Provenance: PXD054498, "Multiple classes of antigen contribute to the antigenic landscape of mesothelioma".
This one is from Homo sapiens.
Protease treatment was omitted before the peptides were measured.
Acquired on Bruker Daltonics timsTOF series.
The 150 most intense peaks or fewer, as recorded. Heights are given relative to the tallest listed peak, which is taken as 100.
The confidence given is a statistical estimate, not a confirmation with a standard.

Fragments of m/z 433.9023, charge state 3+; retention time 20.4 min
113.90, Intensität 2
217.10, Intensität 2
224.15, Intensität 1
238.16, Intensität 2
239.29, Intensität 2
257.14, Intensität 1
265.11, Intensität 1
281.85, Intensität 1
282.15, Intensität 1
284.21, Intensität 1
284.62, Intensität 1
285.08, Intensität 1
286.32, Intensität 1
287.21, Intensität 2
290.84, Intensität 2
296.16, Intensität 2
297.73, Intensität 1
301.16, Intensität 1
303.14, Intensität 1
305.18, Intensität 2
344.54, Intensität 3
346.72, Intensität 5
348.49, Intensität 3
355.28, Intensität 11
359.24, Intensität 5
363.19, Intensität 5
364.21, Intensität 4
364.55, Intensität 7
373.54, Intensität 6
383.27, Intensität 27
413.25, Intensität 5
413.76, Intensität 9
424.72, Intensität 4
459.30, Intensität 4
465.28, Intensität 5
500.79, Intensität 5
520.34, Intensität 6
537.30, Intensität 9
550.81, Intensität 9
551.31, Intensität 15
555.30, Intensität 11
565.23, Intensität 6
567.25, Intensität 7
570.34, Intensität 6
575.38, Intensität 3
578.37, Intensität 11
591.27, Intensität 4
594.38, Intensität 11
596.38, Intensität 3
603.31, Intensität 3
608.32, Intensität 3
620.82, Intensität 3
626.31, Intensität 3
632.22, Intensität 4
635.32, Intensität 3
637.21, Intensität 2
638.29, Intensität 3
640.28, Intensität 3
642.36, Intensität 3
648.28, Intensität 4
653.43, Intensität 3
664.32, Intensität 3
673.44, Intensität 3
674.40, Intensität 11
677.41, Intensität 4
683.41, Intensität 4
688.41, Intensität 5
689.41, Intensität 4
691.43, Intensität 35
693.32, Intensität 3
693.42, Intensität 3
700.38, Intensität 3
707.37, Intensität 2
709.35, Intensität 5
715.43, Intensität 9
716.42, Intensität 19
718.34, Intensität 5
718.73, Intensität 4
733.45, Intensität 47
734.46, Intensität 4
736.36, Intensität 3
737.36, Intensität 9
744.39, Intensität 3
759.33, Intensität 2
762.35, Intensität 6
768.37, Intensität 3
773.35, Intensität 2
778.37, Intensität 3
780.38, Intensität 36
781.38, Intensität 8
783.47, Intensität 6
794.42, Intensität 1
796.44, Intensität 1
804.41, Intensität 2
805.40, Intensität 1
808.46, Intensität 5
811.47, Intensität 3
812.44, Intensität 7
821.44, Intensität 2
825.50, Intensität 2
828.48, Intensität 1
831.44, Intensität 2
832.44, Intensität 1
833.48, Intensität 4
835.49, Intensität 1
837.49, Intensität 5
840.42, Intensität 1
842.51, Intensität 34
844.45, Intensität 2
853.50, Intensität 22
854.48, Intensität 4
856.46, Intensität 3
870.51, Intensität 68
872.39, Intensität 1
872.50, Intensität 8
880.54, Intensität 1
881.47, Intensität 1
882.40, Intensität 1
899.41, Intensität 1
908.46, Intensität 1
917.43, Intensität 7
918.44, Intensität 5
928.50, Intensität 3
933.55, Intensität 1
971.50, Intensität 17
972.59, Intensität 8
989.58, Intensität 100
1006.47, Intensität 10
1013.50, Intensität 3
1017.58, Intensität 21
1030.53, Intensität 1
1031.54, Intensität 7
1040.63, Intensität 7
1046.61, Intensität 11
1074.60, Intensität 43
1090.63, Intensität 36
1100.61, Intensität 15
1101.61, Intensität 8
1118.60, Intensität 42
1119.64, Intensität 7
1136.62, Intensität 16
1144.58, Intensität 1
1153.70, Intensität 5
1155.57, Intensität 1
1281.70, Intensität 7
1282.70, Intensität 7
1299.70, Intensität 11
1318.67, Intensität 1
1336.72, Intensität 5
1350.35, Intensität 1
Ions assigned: 567.25: y4 | 780.38: y6 | 917.43: y7 | 1030.53: y8 | 383.27: b3 | 520.34: b4 | 733.45: b6 | 870.51: b7 | 1017.58: b8 | 1118.60: b9 | 762.35: y6-H2O | 899.41: y7-H2O | 1013.50: y8-NH3 | 715.43: b6-H2O | 716.42: b6-NH3 | 853.50: b7-NH3 | 500.79: b8-NH3²⁺ | 1100.61: b9-H2O | 550.81: b9-H2O²⁺ | 551.31: b9-NH3²⁺ | 355.28: a3 | 842.51: a7 | 989.58: a8 | 1090.63: a9 | 1299.70: precursor | 734.46: b6 isotope | 781.38: y6 isotope | 918.44: y7 isotope | 1101.61: b9-H2O isotope
Best hit: RLLHGRHFTY
Conf.: 0.99
PTMs: none
Molecular formula: C60H90N20O13
Bonds covered: 7 of 9
Protein: Suppressor of fused homolog (SUFU, Q9UMX1)
Protein positions: 388-397
Organism: Homo sapiens